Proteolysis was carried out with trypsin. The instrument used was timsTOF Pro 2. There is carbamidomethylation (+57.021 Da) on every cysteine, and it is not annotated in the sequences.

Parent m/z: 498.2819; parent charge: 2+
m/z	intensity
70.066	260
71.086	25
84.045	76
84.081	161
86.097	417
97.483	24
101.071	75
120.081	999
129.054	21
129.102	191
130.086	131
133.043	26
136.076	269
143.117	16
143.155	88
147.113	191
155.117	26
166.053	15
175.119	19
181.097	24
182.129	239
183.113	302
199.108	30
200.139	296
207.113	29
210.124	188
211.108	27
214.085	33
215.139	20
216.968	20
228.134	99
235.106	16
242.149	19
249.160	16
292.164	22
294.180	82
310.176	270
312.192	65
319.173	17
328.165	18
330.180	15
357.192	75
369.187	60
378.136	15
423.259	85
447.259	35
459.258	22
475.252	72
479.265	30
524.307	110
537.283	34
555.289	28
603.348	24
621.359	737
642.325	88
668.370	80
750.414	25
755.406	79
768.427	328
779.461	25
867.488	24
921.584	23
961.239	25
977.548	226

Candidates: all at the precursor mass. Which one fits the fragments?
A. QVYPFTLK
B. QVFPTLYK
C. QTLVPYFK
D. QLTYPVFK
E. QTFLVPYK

QVFPTLYK, candidate B. Number of matched b and y ions: 4 for A, 8 for B, 3 for C, 4 for D and 3 for E.

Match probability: 99%
Peaks accounted for:
147.113: y1
310.176: y2
423.259: y3
524.307: y4
621.359: y5
768.427: y6
867.488: y7
228.134: b2
129.102: y1-H2O
130.086: y1-NH3
292.164: y2-H2O
603.348: y5-H2O
750.414: y6-H2O
210.124: b2-H2O
211.108: b2-NH3
357.192: b3-H2O
555.289: b5-H2O
668.370: b6-H2O
101.071: a1
200.139: a2
181.097: int. PT-H2O
199.108: int. PT
215.139: int. TL
294.180: int. PTL-H2O
312.192: int. PTL
459.258: int. FPTL
475.252: int. PTLY
70.066: imm P
84.045: imm Q-NH3
84.081: imm K-NH3
86.097: imm L/I
120.081: imm F
136.076: imm Y